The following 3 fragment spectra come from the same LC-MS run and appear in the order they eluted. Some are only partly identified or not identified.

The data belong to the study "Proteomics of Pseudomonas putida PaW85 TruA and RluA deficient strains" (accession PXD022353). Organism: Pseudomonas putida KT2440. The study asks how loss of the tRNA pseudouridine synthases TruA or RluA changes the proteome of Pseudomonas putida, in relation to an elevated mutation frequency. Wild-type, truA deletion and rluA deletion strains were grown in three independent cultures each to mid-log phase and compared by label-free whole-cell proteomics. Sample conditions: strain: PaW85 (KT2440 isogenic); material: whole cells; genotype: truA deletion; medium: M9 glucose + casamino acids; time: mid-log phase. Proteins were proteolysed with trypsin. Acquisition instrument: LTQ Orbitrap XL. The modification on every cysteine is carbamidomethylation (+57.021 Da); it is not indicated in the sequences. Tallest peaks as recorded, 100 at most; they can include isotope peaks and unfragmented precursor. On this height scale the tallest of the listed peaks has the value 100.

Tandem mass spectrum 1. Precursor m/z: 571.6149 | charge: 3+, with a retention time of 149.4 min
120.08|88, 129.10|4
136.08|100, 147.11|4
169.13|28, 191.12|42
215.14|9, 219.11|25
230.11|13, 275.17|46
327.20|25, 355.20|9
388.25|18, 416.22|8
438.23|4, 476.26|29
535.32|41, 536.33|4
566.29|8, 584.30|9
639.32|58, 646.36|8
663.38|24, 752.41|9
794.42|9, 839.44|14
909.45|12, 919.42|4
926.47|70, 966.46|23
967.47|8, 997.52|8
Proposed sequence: TGPVTQYGDMQFIGAK - 99%
Fragment matches: 147.11 [y1]; 275.17 [y3]; 388.25 [y4]; 535.32 [y5]; 663.38 [y6]; 794.42 [y7]; 909.45 [y8]; 966.46 [y9]; 355.20 [b4]; 584.30 [b6]; 919.42 [b9]; 129.10 [y1-H2O]; 438.23 [b5-H2O]; 566.29 [b6-H2O]; 327.20 [a4]; 230.11 [internal TQ]; 120.08 [imm. F]; 136.08 [imm. Y]; 536.33 [y5 M+1]; 967.47 [y9 M+1]

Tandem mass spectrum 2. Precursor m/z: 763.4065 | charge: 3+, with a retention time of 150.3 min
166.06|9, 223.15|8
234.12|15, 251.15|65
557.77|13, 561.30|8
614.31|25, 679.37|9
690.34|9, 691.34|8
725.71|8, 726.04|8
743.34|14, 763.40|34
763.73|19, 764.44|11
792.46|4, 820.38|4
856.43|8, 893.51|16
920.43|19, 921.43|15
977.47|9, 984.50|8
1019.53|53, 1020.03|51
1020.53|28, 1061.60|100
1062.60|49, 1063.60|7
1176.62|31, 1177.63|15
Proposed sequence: LHGSQGYLQKDPATLVELYR - 90%
Fragment matches: 679.37 [y5]; 792.46 [y6]; 893.51 [y7]; 1061.60 [y9]; 1176.62 [y10]; 1019.53 [y18^2+]; 725.71 [y19^3+]; 251.15 [b2]; 743.34 [b7]; 856.43 [b8]; 984.50 [b9]; 614.31 [b11^2+]; 223.15 [a2]; 726.04 [y19^3+ M+1]; 1020.03 [y18^2+ M+1]; 1020.53 [y18^2+ M+2]; 1062.60 [y9 M+1]; 1063.60 [y9 M+2]; 1177.63 [y10 M+1]

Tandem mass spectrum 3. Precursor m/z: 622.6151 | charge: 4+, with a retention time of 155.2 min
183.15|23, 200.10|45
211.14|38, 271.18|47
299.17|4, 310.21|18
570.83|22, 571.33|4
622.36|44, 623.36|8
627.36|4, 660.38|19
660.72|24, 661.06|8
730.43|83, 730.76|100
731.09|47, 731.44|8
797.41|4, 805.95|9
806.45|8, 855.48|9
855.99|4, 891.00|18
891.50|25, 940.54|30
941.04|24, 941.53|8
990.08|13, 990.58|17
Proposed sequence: AAGVPLVVAVNKIDKPGADLDRIR - 45%; or AAGVPLVVAVNKIDKPGADIDRIR - 45%
These differ only by I and L, which have the same mass.
Fragment matches for the first candidate: 570.83 [y10^2+]; 805.95 [y14^2+]; 855.48 [y15^2+]; 891.00 [y16^2+]; 940.54 [y17^2+]; 627.36 [y17^3+]; 990.08 [y18^2+]; 660.38 [y18^3+]; 730.43 [y20^3+]; 200.10 [b3]; 299.17 [b4]; 271.18 [y2-NH3]; 183.15 [internal PL-CO]; 211.14 [internal PL]; 310.21 [internal VPL]; 571.33 [y10^2+ M+1]; 660.72 [y18^3+ M+1]; 661.06 [y18^3+ M+2]; 730.76 [y20^3+ M+1]; 731.09 [y20^3+ M+2]; 806.45 [y14^2+ M+1]; 855.99 [y15^2+ M+1]; 891.50 [y16^2+ M+1]; 941.04 [y17^2+ M+1]; 941.53 [y17^2+ M+2]; 990.58 [y18^2+ M+1]